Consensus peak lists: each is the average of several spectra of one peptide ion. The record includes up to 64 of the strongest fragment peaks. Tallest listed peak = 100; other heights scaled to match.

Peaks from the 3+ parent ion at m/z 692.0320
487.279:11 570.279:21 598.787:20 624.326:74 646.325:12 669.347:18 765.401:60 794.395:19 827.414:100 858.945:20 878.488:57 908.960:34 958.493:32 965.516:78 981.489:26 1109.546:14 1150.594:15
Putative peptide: ASVTKPNEPGQSLDQVIYK
Confidence: near certain, 99%
Mods: none; Chemical formula: C91H148N24O31; Theoretical neutral mass: 2073.0742 Da; Bonds covered: 9 of 18; Residues whose order the peaks leave open: A1-S2, T4-K5, P6-E8, D14-K19
Peak assignments:
487.279: b5
598.787: b12 2+
624.326: y11 2+
646.325: b13-H2O 2+
765.401: y6
794.395: y14 2+
827.414: b8
878.488: y7
908.960: y16 2+
958.493: y17 2+
965.516: y8
981.489: b10
1109.546: b11
1150.594: y10

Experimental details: Material from Zea mays was analysed. The peptide ions were fragmented by CID.